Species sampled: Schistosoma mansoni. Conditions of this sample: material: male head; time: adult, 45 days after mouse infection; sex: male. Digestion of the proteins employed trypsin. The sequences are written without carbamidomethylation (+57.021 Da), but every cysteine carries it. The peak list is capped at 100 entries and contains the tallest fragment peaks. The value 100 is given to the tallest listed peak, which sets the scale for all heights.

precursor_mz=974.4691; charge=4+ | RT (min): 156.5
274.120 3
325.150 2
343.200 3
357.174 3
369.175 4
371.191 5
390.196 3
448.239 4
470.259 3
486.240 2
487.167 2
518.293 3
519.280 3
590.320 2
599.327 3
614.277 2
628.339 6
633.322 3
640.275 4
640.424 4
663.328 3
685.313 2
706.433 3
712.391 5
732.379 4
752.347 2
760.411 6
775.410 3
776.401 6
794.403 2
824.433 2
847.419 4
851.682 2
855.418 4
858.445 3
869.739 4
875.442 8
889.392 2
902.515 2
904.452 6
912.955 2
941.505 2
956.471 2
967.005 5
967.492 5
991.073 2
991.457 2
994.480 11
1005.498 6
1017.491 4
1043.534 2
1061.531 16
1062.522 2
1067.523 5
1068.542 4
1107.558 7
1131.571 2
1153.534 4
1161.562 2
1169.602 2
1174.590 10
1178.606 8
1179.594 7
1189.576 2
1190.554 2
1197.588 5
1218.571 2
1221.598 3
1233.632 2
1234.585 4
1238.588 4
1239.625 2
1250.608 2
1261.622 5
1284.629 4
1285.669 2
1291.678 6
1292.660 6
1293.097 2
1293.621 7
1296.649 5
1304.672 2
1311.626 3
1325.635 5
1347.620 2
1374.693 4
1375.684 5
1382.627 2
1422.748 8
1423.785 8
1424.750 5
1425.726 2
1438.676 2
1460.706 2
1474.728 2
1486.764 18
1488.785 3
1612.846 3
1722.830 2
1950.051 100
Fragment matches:
y10 1061.531
y11 1174.590
y9 875.442
y8 760.411
b4 371.191
y4 448.239
y20-NH3²⁺ 1153.534
y7-H2O²⁺ 343.200
b5 470.259
y5 519.280
y13 1425.726
y10-H2O 1043.534
y21²⁺ 1218.571
y6 590.320
Proposed peptides:
#1 AADLVQIHPQDAEAICTHQEEINHLWDGLAATAEK - probable, 90%
Mods: only the fixed ones; Chemical formula: C168H260N48O57S; Monoisotopic mass: 3893.8643 Da; Mass error: -4.4 ppm; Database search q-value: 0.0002; Species: Schistosoma mansoni; Neutral mass: 3893.847 Da; Residues whose order the peaks leave open: A1-L4, Q6-A14, I15-I22, N23-H24, G28-L29, T32-K35